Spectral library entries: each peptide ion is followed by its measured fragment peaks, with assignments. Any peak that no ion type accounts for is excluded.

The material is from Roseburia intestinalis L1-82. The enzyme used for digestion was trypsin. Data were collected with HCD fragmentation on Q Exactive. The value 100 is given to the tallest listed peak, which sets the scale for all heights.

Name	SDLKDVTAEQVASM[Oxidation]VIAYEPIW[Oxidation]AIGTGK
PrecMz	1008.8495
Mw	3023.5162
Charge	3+
#peak_mz|int|label
211.144|13.78|internal PI
228.134|15.52|internal QV
229.118|15.37|internal DL
235.074|28.56|internal SM[Oxidation]
258.108|18.97|internal EQ
306.111|16.38|internal ASM[Oxidation]
329.146|14.58|internal AEQ
334.143|25.83|internal SM[Oxidation]V
357.177|15.05|internal EQV
362.203|64.84|y4
405.180|19.03|internal VASM[Oxidation]
413.218|29.20|internal PIW[Oxidation]
475.288|40.72|y5
484.256|39.55|internal PIW[Oxidation]A
544.267|27.71|b10++
546.325|34.77|y6
559.272|17.35|b5
593.801|22.55|b11++
597.338|16.17|internal PIW[Oxidation]AI
658.340|27.73|b6
730.388|72.80|y7-H2O
748.400|30.57|y7
759.390|14.55|b7
830.428|21.00|b8
940.521|15.84|y9-H2O
958.536|100.00|y9
1087.586|30.88|y10
1186.592|21.09|b11
1250.642|67.33|y11
1257.632|16.05|b12
1321.679|66.70|y12
1434.768|29.10|y13
1435.769|30.59|y13 isotope
Match probability: 0.90

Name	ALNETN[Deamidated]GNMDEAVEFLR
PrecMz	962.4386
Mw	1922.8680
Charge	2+
#peak_mz|int|label
157.133|47.68|a2
175.119|44.12|y1
185.128|45.78|b2
216.098|22.41|internal NE-CO
226.082|27.91|internal NE-H2O
228.134|31.57|internal LN
244.093|56.40|internal NE
288.203|26.22|y2
299.171|41.31|b3
327.130|18.15|internal NET-H2O
345.140|19.02|internal NET
428.214|12.93|b4
435.271|37.35|y3
564.314|41.97|y4
663.382|23.13|y5
734.419|30.66|y6
863.462|38.21|y7
978.489|38.48|y8
1109.529|30.08|y9
1223.571|23.55|y10
1280.594|45.90|y11
1378.596|15.12|y12-NH3
1395.622|100.00|y12
1478.651|8.65|y13-H2O
1496.669|61.67|y13
1625.710|12.71|y14
1739.759|8.72|y15
Match probability: 0.99

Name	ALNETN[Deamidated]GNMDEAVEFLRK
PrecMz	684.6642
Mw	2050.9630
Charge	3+
#peak_mz|int|label
147.113|15.10|y1
157.133|100.00|a2
185.128|46.78|b2
216.098|26.10|internal NE-CO
226.082|23.65|internal NE-H2O
228.134|13.00|internal LN
244.093|41.87|internal NE
287.098|15.28|internal N[Deamidated]GN
299.171|18.57|b3
303.213|13.94|y2
563.367|32.67|y4
692.408|48.41|y5
704.848|20.29|y12++
762.361|13.43|y13++
791.478|27.49|y6
812.886|24.60|y14++
862.515|29.17|y7
991.557|27.29|y8
1106.584|38.99|y9
1237.625|18.15|y10
1408.693|11.55|y12
Match probability: 0.99